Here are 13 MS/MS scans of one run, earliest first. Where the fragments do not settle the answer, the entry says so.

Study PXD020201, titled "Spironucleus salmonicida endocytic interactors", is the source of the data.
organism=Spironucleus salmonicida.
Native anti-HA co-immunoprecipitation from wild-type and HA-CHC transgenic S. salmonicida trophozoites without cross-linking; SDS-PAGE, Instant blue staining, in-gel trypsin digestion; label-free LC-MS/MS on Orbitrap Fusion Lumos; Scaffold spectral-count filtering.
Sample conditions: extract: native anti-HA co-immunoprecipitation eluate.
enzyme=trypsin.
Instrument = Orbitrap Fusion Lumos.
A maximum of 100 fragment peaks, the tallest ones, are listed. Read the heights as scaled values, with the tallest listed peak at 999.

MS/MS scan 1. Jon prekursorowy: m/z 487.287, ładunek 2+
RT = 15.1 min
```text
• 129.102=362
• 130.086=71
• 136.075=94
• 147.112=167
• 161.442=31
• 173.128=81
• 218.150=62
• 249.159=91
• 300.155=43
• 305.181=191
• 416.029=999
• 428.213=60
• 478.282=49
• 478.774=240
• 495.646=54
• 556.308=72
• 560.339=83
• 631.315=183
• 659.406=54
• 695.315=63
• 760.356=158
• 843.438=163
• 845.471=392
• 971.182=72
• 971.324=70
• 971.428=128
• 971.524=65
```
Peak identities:
ion	m/z
y1+	147.112
y2+	218.150
y3+	305.181
y6+	560.339
y7+	659.406
y9+	845.471
b6+	556.308
y1-H2O+	129.102
y1-NH3+	130.086
prec-H2O++	478.282
prec-NH3++	478.774
int. EVA	300.155
Candidate: KGEVAAISAK 0.99

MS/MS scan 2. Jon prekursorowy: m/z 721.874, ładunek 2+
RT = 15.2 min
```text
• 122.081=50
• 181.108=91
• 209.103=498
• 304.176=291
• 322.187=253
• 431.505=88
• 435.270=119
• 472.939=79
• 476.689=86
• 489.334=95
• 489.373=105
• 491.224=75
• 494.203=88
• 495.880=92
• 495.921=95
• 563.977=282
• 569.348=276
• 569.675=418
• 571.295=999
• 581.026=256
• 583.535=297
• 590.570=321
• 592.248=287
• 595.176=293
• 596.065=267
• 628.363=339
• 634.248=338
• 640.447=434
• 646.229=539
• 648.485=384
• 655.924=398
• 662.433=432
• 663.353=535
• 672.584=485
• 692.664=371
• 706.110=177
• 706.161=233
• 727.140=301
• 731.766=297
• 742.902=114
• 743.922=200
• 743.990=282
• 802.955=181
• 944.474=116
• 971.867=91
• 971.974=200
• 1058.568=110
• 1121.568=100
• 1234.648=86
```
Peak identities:
ion	m/z
y10+	1121.568
y11+	1234.648
b2+	209.103
b3+	322.187
b4+	435.270
y9-CH4SO+	944.474
b3-H2O+	304.176
b9-NH3++	491.224
a2+	181.108
Candidate: HAIIM(ox)SNSQQAVK 0.90

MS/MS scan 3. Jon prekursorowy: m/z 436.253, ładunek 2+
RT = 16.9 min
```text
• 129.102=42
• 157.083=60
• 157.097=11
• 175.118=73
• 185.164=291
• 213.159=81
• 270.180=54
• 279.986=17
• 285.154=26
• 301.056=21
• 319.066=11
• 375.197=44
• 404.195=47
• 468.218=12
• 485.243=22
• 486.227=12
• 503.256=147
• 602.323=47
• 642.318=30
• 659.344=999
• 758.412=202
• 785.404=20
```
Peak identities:
ion	m/z
y1+	175.118
y3+	375.197
y4+	503.256
y5+	602.323
y6+	659.344
y7+	758.412
b2+	213.159
b3+	270.180
y4-H2O+	485.243
y4-NH3+	486.227
y6-NH3+	642.318
a2+	185.164
int. VG-CO	129.102
int. VG	157.097
int. GVQ	285.154
Candidate: IVGVQAER 0.99

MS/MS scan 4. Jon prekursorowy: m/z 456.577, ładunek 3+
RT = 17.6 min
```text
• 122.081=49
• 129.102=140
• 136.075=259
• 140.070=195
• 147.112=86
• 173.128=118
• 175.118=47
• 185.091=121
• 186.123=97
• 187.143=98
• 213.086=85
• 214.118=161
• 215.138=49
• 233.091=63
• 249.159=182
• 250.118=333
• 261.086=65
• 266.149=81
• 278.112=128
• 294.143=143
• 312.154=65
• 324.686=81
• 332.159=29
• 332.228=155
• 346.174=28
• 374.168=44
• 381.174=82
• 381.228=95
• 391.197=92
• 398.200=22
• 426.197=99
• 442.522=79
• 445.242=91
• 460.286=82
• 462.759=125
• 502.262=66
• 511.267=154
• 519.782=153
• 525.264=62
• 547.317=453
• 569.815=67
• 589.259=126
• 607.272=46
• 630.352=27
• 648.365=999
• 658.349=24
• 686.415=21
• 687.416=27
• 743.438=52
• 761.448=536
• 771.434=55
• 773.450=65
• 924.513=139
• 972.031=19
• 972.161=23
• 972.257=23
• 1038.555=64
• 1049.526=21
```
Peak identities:
ion	m/z
y1+	147.112
y3+	332.228
y4+	460.286
y5+	547.317
y6+	648.365
y6++	324.686
y7+	761.448
y7++	381.228
y8+	924.513
y8++	462.759
y9+	1038.555
y9++	519.782
b5+	607.272
y1-H2O+	129.102
y6-H2O+	630.352
y7-H2O+	743.438
y9-NH3++	511.267
b2-H2O+	213.086
b3-H2O+	312.154
b4-H2O+	426.197
b5-H2O+	589.259
int. GK	186.123
int. LT-CO	187.143
int. VN	214.118
int. LT	215.138
int. NY-CO	250.118
int. NY	278.112
int. TSQG	374.168
int. NYL	391.197
imm Y	136.075
Candidate: ETVNYLTSQGKK 0.99

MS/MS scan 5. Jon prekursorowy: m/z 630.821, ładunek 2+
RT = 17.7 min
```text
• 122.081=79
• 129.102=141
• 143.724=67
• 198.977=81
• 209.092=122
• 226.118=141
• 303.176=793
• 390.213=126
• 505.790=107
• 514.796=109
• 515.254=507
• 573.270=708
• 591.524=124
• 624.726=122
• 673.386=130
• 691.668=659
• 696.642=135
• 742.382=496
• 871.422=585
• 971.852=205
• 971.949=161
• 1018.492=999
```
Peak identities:
ion	m/z
y2+	303.176
y4+	515.254
y6+	742.382
y7+	871.422
y8+	1018.492
b3+	390.213
b2-NH3+	226.118
Candidate: NKFENLPDQR 0.99

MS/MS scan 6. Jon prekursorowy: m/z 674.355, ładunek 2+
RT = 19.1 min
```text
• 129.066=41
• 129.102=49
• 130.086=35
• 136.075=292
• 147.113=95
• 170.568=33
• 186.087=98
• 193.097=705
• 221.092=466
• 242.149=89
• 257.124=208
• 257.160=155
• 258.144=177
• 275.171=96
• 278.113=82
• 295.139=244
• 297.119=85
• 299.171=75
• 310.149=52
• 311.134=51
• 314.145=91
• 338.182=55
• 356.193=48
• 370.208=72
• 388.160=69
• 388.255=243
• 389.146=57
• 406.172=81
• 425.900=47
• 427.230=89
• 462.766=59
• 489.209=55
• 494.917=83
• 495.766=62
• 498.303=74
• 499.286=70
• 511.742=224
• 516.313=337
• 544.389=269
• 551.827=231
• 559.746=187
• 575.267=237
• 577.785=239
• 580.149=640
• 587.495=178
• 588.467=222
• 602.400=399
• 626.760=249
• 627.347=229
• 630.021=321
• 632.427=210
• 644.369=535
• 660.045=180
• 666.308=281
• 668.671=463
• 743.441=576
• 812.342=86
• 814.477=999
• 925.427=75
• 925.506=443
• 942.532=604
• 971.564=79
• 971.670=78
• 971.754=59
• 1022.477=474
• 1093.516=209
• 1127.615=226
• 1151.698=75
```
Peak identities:
ion	m/z
y1+	147.113
y2+	275.171
y3+	388.255
y4+	516.313
y5+	644.369
y6+	743.441
y7+	814.477
y8+	942.532
y10+	1127.615
b2+	221.092
b3+	278.113
b4+	406.172
y1-H2O+	129.102
y1-NH3+	130.086
y2-H2O+	257.160
y2-NH3+	258.144
y4-H2O+	498.303
y4-NH3+	499.286
y5-NH3+	627.347
y8-NH3+	925.506
b4-H2O+	388.160
b4-NH3+	389.146
a2+	193.097
int. GQ	186.087
int. QL	242.149
int. QQ	257.124
int. QAV	299.171
int. GQQ	314.145
int. VQQ	356.193
int. QQL	370.208
int. QQAV	427.230
imm Y	136.075
Candidate: GYGQQAVQQLQK 0.99

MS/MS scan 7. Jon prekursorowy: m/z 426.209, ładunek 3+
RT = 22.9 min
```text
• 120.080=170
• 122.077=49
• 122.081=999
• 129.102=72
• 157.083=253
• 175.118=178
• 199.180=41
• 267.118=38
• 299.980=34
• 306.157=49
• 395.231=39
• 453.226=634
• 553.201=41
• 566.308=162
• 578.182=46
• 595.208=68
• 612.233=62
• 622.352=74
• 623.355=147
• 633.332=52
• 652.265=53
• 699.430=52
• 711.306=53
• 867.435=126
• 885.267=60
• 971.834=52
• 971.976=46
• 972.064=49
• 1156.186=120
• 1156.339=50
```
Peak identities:
ion	m/z
y1+	175.118
y2+	306.157
y3+	453.226
y4+	566.308
y7+	867.435
b6+	612.233
b7+	711.306
b6-NH3+	595.208
imm F	120.080
Candidate: NSAHSDVIFMR 0.99

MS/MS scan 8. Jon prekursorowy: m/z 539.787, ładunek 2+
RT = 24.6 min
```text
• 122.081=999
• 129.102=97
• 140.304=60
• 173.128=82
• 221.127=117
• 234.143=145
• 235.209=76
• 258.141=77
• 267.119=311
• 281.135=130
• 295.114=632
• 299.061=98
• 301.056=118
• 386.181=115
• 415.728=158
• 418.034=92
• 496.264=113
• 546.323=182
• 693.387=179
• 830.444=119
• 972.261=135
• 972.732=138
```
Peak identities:
ion	m/z
y2+	234.143
y6+	546.323
y7+	693.387
y8+	830.444
y8++	415.728
b3+	386.181
y1-H2O+	129.102
a2+	221.127
Candidate: TFHFAGLASK 0.90

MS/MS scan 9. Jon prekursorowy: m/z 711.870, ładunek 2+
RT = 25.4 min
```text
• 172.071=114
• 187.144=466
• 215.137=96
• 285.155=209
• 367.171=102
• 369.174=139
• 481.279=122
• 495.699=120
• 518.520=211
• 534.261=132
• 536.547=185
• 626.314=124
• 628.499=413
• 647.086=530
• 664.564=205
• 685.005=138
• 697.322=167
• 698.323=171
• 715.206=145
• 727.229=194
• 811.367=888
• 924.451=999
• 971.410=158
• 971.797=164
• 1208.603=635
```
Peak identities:
ion	m/z
y5+	534.261
y6+	697.322
y7+	811.367
y8+	924.451
y11+	1208.603
b2+	215.137
b4-NH3+	369.174
b5-H2O+	481.279
a2+	187.144
int. GN	172.071
int. LGN	285.155
Candidate: TLGNLINYSNASR 0.90

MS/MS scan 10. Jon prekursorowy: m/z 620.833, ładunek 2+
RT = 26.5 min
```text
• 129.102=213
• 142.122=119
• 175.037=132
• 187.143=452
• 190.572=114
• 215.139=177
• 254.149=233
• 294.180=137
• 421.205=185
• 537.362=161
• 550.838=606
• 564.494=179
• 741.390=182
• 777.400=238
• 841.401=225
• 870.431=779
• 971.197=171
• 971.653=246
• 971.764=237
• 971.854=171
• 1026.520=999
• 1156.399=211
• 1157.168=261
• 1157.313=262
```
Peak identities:
ion	m/z
y2+	294.180
y6+	741.390
y7+	870.431
y9+	1026.520
b2+	215.139
y1-H2O+	129.102
b3-H2O+	254.149
a2+	187.143
Candidate: LTGVENGYIFK 0.90

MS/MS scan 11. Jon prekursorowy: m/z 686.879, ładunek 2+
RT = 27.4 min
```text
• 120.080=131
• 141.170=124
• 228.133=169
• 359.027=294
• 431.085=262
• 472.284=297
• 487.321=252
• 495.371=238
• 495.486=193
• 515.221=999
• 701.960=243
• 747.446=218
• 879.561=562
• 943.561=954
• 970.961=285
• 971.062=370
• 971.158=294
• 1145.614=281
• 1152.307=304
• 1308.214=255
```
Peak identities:
ion	m/z
y4+	487.321
y6+	747.446
y8+	943.561
y8++	472.284
y10+	1145.614
b2+	228.133
y8-CH4SO+	879.561
Candidate: INDSPVM(ox)LVQIK 0.90

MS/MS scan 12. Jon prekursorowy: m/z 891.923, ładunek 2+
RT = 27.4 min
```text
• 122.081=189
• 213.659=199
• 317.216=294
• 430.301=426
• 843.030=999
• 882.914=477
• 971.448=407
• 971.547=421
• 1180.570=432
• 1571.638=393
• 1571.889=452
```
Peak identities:
ion	m/z
y3+	317.216
y4+	430.301
y10+	1180.570
prec-H2O++	882.914
Candidate: QTSTGQDDDYEILLGK 0.60

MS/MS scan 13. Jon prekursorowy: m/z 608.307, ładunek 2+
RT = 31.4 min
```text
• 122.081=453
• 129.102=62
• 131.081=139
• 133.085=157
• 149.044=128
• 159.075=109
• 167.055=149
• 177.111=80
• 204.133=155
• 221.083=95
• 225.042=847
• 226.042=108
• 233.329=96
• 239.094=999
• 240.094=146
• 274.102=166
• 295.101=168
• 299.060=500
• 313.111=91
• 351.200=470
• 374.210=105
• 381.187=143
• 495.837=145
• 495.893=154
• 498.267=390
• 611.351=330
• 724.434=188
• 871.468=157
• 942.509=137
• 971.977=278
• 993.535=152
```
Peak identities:
ion	m/z
y2+	204.133
y3+	351.200
y4+	498.267
y5+	611.351
y6+	724.434
y7+	871.468
y8+	942.509
b2+	159.075
b3+	274.102
y1-H2O+	129.102
y9-CH4SO+	993.535
a2+	131.081
int. M(ox)LL	374.210
Candidate: SADAM(ox)LLFFGK 0.99